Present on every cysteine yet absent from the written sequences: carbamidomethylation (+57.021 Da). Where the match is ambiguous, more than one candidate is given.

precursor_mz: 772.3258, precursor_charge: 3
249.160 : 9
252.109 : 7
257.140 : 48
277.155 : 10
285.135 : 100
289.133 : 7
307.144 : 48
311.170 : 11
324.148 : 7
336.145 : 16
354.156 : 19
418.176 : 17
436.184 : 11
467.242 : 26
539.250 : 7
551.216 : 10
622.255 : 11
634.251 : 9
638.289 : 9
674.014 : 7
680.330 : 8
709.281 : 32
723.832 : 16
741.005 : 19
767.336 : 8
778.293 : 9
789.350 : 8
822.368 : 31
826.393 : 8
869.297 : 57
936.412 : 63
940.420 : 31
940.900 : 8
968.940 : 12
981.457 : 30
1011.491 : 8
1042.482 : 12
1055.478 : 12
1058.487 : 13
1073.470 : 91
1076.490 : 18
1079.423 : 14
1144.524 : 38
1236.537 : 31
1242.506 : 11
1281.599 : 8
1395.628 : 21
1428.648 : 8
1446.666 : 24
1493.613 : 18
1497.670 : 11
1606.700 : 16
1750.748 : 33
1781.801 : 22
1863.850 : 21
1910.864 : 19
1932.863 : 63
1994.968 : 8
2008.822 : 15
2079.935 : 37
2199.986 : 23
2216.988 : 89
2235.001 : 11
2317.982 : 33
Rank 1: HFS(ph)ISGCPLYHNLSADECK
Estimated confidence: 0.80
Alternative assignments: HFSIS(ph)GCPLYHNLSADECK 0.15
Protein: Histone acetyltransferase KAT7 (KAT7, O95251)
Residues: 203-221
Organism: Homo sapiens
Observed mass: 2313.956 Da
Assigned peaks (best match): [(249.160, "internal LY-CO"), (252.109, "internal HN"), (257.140, "a(2)"), (277.155, "internal LY"), (285.135, "b(2)"), (289.133, "y(2)-H2O"), (307.144, "y(2)"), (354.156, "b(3)-H3PO4"), (418.176, "y(3)-H2O"), (436.184, "y(3)"), (467.242, "b(4)-H3PO4"), (551.216, "y(4)"), (622.255, "y(5)"), (634.251, "b(5)-H2O"), (709.281, "b(6)"), (723.832, "y(12)++"), (822.368, "y(7)"), (869.297, "b(7)"), (936.412, "y(8)"), (981.457, "b(9)-H3PO4"), (1055.478, "y(9)-H2O"), (1073.470, "y(9)"), (1079.423, "b(9)"), (1144.524, "b(10)-H3PO4"), (1236.537, "y(10)"), (1242.506, "b(10)"), (1281.599, "b(11)-H3PO4"), (1395.628, "b(12)-H3PO4"), (1428.648, "y(12)-H2O"), (1446.666, "y(12)"), (1493.613, "b(12)"), (1606.700, "b(13)"), (1750.748, "y(15)"), (1781.801, "b(16)-H3PO4"), (1863.850, "y(16)"), (1910.864, "b(17)-H3PO4"), (1932.863, "y(17)-H3PO4"), (2008.822, "b(17)"), (2079.935, "y(18)-H3PO4")]

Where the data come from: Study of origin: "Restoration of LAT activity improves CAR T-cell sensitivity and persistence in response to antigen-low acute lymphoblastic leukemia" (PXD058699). The sample comes from Homo sapiens. The study asks why CD22BBz CAR T-cells respond poorly to antigen-low leukemia, using SILAC phosphoproteomics. CD22BBz CAR Jurkat cells were co-incubated for 15 minutes with NALM6 cells expressing wild-type or low CD22. Heavy and light CAR-Jurkat cells were mixed per replicate, with label-flip in two of four replicates. Enzyme used for proteolysis: trypsin. Measurements were performed with Q Exactive HF-X as the instrument. Charge deconvolution was applied to those fragments whose charge was readable.